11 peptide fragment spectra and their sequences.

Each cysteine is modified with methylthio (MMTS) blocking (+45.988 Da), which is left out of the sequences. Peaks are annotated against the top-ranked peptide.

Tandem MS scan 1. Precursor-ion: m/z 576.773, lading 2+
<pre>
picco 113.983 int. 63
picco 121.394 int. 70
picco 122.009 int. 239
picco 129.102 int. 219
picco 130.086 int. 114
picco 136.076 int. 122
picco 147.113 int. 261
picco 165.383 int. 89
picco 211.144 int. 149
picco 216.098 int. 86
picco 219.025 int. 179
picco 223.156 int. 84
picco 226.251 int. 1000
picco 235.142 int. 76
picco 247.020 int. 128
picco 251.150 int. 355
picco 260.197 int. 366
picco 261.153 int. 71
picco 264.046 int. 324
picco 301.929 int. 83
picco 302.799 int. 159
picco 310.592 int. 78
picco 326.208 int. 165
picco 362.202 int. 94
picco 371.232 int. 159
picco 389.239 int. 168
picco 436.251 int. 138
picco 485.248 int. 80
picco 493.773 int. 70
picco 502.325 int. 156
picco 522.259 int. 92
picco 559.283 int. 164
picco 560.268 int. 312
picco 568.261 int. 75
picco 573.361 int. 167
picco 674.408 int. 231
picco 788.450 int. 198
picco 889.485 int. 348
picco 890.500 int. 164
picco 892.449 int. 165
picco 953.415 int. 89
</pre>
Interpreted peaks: 122.009 is a1; 129.102 is y1-18; 130.086 is y1-17; 147.113 is y1; 216.098 is internal NT; 247.020 is b2-17; 260.197 is y2; 264.046 is b2; 371.232 is y3-18; 389.239 is y3; 436.251 is y8-18^2; 502.325 is y4; 568.261 is precursor-17^2; 573.361 is y5; 674.408 is y6; 788.450 is y7
Interpretation: CNTNTAIELK (confidence 0.99)

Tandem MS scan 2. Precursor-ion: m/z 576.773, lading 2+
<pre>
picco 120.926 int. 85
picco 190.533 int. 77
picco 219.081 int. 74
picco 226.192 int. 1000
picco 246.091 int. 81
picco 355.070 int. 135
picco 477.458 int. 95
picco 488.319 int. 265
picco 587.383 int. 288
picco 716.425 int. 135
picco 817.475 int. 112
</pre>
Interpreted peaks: 488.319 is y4; 587.383 is y5; 716.425 is y6; 817.475 is y7
Interpretation: EGCTEVSLLR (confidence 0.90)

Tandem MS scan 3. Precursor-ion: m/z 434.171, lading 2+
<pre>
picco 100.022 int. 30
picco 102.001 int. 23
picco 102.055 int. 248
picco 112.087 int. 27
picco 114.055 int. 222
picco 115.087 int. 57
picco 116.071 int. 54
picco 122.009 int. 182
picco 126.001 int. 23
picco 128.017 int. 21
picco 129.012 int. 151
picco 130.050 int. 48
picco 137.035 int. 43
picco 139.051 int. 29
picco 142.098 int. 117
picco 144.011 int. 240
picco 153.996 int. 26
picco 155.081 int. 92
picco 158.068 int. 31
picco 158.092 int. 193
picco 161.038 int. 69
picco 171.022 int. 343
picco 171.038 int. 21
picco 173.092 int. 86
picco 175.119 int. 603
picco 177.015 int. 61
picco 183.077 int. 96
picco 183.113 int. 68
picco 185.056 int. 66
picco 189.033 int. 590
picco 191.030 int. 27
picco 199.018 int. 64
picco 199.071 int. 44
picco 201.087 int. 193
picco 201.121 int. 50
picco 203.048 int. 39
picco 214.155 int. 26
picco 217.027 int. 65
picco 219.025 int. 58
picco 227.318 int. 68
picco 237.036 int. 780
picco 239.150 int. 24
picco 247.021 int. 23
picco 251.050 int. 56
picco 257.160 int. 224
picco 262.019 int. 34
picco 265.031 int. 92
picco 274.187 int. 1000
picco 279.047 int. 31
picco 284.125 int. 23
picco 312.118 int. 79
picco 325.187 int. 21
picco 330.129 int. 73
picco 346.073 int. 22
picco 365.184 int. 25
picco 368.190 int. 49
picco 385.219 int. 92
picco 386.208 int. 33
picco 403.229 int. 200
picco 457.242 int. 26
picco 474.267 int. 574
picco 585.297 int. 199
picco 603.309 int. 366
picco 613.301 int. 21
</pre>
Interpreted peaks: 102.055 is immonium E; 112.087 is immonium R-17; 158.092 is y1-17; 173.092 is internal EA-28; 175.119 is y1; 183.077 is internal EA-18; 201.087 is internal EA; 237.036 is a2; 247.021 is b2-18; 251.050 is internal CE-28; 257.160 is y2-17; 265.031 is b2; 274.187 is y2; 279.047 is internal CE; 312.118 is internal EAE-18; 330.129 is internal EAE; 385.219 is y3-18; 403.229 is y3; 457.242 is y4-17; 474.267 is y4; 585.297 is y5-18; 603.309 is y5
Interpretation: DCEAEVR (confidence 0.99)

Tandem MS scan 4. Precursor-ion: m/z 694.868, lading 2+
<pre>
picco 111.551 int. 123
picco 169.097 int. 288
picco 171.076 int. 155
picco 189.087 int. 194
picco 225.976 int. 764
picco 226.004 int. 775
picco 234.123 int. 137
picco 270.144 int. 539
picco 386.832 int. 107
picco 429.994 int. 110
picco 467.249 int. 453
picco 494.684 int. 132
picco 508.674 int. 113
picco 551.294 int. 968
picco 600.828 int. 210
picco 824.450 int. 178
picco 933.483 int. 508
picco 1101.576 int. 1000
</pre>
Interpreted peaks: 169.097 is internal PA; 171.076 is b2-18; 189.087 is b2; 270.144 is b3-18; 467.249 is y8^2; 551.294 is y10^2; 600.828 is y11^2; 933.483 is y8; 1101.576 is y10
Interpretation: TSVPAPLNSCLLK (confidence 0.90)

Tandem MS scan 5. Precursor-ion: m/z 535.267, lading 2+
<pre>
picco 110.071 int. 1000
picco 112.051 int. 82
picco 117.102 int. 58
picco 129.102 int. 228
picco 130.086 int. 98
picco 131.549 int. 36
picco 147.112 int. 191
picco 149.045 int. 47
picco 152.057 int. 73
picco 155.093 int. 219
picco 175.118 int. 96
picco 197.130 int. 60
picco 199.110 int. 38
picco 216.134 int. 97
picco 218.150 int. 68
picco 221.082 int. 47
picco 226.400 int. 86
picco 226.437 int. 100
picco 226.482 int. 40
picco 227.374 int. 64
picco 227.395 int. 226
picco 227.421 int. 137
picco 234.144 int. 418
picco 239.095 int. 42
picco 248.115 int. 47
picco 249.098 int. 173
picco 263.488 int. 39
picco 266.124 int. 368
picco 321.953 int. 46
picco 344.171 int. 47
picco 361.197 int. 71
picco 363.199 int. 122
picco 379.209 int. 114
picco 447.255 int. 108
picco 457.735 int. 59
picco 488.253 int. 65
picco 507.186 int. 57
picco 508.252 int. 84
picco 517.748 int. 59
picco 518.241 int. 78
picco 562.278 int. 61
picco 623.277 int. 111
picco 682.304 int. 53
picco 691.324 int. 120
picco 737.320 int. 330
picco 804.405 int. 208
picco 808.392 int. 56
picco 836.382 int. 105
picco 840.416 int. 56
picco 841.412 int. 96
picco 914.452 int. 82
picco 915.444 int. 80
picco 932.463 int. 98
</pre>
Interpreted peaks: 129.102 is y1-18; 130.086 is y1-17; 147.112 is y1; 447.255 is y4; 508.252 is b7; 562.278 is y5; 623.277 is b8; 808.392 is b10; 915.444 is y10
Interpretation: GPPGAAGDKGDK (confidence 0.90)

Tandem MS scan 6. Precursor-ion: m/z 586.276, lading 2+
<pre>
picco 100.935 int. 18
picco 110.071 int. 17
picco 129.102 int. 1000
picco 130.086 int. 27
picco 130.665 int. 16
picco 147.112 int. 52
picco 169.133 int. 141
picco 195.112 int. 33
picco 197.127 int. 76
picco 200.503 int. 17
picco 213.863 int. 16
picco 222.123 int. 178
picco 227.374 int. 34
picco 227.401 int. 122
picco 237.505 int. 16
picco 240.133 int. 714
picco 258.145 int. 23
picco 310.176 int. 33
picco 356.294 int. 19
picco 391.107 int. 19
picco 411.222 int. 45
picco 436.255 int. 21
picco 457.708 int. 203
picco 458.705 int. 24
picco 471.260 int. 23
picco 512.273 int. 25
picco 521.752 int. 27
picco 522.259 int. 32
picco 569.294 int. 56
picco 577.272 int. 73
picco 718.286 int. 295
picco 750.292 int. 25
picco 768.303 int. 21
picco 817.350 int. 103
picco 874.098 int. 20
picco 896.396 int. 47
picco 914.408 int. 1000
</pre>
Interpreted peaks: 129.102 is y1-18; 130.086 is y1-17; 147.112 is y1; 169.133 is internal PV-28; 197.127 is internal PV; 240.133 is b2-18; 258.145 is b2; 310.176 is y2; 411.222 is y3; 436.255 is b4-18; 457.708 is y8^2; 512.273 is y4; 521.752 is y9^2; 569.294 is y5; 577.272 is precursor-18^2; 718.286 is y6; 817.350 is y7; 896.396 is y8-18; 914.408 is y8
Interpretation: EKPVCGTTYK (confidence 0.99)

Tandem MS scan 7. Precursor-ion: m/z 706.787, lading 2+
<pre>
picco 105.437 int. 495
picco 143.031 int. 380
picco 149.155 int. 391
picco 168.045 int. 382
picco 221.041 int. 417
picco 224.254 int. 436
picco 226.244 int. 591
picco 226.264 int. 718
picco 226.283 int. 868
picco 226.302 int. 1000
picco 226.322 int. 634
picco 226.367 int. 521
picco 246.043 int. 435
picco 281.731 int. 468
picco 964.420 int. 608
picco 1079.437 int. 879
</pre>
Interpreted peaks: 221.041 is b2; 964.420 is y9; 1079.437 is y10
Interpretation: ACIDSNEDGDLSK (confidence 0.90)

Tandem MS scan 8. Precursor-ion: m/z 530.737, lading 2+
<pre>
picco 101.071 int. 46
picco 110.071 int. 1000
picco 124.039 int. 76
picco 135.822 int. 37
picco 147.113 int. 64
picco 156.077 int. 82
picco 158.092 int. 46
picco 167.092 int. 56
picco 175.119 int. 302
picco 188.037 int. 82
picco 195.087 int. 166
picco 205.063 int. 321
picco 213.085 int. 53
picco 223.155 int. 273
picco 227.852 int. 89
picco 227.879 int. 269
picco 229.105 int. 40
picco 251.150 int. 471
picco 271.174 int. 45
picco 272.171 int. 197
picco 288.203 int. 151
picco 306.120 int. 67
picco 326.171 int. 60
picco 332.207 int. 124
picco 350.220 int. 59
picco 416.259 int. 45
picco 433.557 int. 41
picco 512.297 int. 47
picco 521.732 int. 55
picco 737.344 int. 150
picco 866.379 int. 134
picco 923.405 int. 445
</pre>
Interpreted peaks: 101.071 is immonium Q; 110.071 is immonium H; 158.092 is y1-17; 167.092 is a2; 175.119 is y1; 195.087 is b2; 271.174 is y2-17; 288.203 is y2; 306.120 is b3-18; 521.732 is precursor-18^2; 737.344 is y6; 866.379 is y7; 923.405 is y8
Interpretation: HGECAQTIR (confidence 0.99)

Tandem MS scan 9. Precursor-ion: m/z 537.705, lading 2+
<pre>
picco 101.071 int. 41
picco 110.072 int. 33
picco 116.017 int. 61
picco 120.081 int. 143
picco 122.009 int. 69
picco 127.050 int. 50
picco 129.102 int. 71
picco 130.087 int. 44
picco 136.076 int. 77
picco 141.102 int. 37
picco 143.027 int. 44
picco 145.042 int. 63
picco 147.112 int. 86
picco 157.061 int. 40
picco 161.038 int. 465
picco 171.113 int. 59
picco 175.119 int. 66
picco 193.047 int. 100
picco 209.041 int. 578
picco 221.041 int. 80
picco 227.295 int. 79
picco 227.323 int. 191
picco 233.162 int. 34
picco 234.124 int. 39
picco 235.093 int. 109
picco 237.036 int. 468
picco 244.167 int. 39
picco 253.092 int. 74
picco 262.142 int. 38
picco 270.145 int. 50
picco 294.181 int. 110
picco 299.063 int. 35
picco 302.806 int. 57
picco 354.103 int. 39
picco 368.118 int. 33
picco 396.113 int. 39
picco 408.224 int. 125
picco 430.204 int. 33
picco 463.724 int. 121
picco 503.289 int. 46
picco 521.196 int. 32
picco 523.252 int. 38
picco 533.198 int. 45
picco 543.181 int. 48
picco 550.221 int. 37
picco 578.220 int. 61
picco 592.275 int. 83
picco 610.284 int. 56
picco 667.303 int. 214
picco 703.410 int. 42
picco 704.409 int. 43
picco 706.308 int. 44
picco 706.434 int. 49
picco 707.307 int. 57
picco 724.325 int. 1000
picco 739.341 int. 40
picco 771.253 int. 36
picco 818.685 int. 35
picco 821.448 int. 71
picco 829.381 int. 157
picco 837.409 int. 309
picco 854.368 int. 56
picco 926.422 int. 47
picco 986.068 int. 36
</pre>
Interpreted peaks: 120.081 is immonium F; 122.009 is a1; 129.102 is y1-18; 130.087 is y1-17; 147.112 is y1; 193.047 is a2; 221.041 is b2; 262.142 is y2; 592.275 is y6; 739.341 is y7; 854.368 is y8
Interpretation: CADFGMAADK (confidence 0.90)

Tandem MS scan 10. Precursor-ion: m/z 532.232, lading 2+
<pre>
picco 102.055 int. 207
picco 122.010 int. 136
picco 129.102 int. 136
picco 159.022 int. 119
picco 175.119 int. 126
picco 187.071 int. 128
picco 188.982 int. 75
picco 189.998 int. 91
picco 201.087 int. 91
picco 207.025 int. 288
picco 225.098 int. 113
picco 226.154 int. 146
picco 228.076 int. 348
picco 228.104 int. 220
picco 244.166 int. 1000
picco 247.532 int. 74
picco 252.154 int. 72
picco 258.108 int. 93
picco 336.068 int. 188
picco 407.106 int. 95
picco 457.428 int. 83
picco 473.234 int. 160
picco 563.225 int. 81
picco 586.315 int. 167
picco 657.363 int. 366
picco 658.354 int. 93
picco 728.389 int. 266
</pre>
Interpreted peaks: 102.055 is immonium E; 122.010 is a1; 129.102 is y1-18; 187.071 is internal GE; 201.087 is internal EA; 207.025 is b2; 226.154 is y2-18; 244.166 is y2; 258.108 is internal GEA; 336.068 is b3; 407.106 is b4; 473.234 is y4; 586.315 is y5; 657.363 is y6; 728.389 is y7
Interpretation: CGEAALNDPK (confidence 0.99)

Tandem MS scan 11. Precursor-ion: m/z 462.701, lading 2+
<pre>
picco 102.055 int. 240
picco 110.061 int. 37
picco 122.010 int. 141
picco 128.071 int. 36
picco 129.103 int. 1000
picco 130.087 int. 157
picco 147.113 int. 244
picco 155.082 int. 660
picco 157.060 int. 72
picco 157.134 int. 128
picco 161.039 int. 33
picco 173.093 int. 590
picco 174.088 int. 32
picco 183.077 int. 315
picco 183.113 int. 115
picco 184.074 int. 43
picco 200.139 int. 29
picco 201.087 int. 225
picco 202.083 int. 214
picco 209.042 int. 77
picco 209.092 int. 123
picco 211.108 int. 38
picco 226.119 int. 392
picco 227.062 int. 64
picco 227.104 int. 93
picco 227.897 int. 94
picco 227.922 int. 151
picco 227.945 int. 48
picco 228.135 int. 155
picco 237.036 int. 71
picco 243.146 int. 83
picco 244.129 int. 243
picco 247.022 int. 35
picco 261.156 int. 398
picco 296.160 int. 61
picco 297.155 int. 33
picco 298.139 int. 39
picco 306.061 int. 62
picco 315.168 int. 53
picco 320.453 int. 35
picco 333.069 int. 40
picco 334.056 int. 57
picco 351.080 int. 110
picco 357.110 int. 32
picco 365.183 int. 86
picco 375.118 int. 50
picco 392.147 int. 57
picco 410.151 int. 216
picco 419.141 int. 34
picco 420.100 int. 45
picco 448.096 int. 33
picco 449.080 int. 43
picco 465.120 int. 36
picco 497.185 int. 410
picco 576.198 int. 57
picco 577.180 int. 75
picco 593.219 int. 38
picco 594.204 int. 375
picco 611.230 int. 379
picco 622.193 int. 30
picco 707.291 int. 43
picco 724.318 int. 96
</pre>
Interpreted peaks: 102.055 is a1; 129.103 is y1-18; 130.087 is y1-17; 147.113 is y1; 173.093 is a2; 174.088 is internal NS-28; 183.077 is b2-18; 200.139 is internal LN-28; 201.087 is b2; 202.083 is internal NS; 209.042 is internal SC-28; 228.135 is internal LN; 237.036 is internal SC; 243.146 is y2-18; 244.129 is y2-17; 261.156 is y2; 296.160 is b3-18; 297.155 is internal LNS-18; 315.168 is internal LNS; 333.069 is internal NSC-18; 351.080 is internal NSC; 410.151 is y3; 465.120 is internal NSCN; 497.185 is y4; 593.219 is y5-18; 594.204 is y5-17; 611.230 is y5; 707.291 is y6-17; 724.318 is y6
Interpretation: EALNSCNK (confidence 0.99)

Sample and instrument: Organism: Homo sapiens. Recorded for this sample: strain: HEK293T; material: whole-cell lysate; extract: none (whole-cell digest); pool: Control-PEROXO and HA-PEROXO cells combined, high pH fractionated. The enzyme used for digestion was trypsin. Instrument used: Q Exactive HF-X.